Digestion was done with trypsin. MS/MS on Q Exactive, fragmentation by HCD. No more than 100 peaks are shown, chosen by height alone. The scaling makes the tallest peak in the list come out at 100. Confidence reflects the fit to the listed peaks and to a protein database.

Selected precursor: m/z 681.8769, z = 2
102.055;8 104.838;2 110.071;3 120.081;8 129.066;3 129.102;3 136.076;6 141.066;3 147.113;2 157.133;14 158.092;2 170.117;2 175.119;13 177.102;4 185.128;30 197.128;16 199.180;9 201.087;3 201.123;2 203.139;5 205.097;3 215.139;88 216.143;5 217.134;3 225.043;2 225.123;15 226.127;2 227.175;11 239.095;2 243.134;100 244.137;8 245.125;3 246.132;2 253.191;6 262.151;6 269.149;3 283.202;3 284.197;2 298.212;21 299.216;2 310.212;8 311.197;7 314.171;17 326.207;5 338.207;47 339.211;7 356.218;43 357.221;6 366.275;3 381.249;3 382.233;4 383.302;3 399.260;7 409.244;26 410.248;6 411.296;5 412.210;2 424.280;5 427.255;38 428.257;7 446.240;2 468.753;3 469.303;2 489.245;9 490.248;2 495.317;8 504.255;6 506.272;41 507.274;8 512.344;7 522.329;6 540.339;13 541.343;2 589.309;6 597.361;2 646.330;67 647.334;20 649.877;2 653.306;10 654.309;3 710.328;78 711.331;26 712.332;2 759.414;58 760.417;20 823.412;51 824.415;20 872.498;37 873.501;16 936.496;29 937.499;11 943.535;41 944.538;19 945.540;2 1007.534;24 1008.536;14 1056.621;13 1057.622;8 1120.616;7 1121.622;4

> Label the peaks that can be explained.
a1 = 102.055, F immonium = 120.081, internal LA-CO = 157.133, y1-NH3 = 158.092, y1 = 175.119, internal LA = 185.128, internal LL-CO = 199.180, a2 = 215.139, a2 isotope = 216.143, b2-H2O = 225.123, b2-H2O isotope = 226.127, internal LL = 227.175, b2 = 243.134, b2 isotope = 244.137, y2-NH3 = 245.125, y2 = 262.151, internal LLG = 284.197, internal LLA = 298.212, internal LLA isotope = 299.216, b3-H2O = 338.207, b3-H2O isotope = 339.211, b3 = 356.218, b3 isotope = 357.221, a4 = 399.260, b4-H2O = 409.244, b4-H2O isotope = 410.248, internal LLAL = 411.296, y7(2+) = 412.210, b4 = 427.255, b4 isotope = 428.257, y8(2+) = 468.753, y4-NH3 = 489.245, y4-NH3 isotope = 490.248, y4 = 506.272, y4 isotope = 507.274, a5 = 512.344, b5-H2O = 522.329, b5 = 540.339, b5 isotope = 541.343, y5-CH4SO = 589.309, y6-CH4SO = 646.330, y6-CH4SO isotope = 647.334, prec-CH4SO(2+) = 649.877, y5 = 653.306, y5 isotope = 654.309, y6 = 710.328, y6 isotope = 711.331, y6 2nd isotope = 712.332, y7-CH4SO = 759.414, y7-CH4SO isotope = 760.417, y7 = 823.412, y7 isotope = 824.415, y8-CH4SO = 872.498, y8-CH4SO isotope = 873.501, y8 = 936.496, y8 isotope = 937.499, y9-CH4SO = 943.535, y9-CH4SO isotope = 944.538, y9-CH4SO 2nd isotope = 945.540, y9 = 1007.534, y9 isotope = 1008.536, y10-CH4SO = 1056.621, y10-CH4SO isotope = 1057.622, y10 = 1120.616, y10 isotope = 1121.622

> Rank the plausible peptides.
ELLALLGM(ox)PFSR, confident